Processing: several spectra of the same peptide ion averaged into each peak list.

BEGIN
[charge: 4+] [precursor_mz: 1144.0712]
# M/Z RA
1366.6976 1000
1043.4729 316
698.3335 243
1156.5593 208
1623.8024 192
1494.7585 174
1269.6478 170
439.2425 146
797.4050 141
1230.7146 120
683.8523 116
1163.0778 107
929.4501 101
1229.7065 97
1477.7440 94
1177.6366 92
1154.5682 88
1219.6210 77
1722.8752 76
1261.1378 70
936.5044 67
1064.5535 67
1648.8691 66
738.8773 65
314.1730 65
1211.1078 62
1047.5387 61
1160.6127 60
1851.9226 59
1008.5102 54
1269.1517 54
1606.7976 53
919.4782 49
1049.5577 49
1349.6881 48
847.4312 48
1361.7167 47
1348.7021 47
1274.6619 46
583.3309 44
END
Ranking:
1. QALKNYFAQLN[Deamidated]GQDVNDLYELVLAEVEQPLLDMVMQYTR - possible, 55%
2. QALKNYFAQLNGQDVN[Deamidated]DLYELVLAEVEQPLLDMVMQYTR - unlikely, 35%
Too few site-determining ions to place the modification firmly.
Source protein: DNA-binding protein Fis (fis, P0A6R3)
Species: Escherichia coli
Identified fragments, taking the likeliest candidate:
314.1730,internal-LAE
683.8523,y11 2+
698.3335,y5
738.8773,y12-H2O 2+
797.4050,y6
919.4782,b8-NH3
936.5044,b8
1008.5102,b18-H2O 2+
1043.4729,y8
1047.5387,b9-NH3
1064.5535,b9
1154.5682,b20-H2O 2+
1156.5593,y9
1160.6127,b10-NH3
1177.6366,b10
1211.1078,b21-H2O 2+
1261.1378,b22-NH3 2+
1269.6478,y10
1274.6619,b11-H2O
1348.7021,y11-H2O
1349.6881,b12
1361.7167,b24 2+
1366.6976,y11
1477.7440,b13
1494.7585,y12
1606.7976,y13-NH3
1623.8024,y13
1722.8752,y14
1851.9226,y15

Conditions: Sample origin: Escherichia coli. Acquired with HCD fragmentation.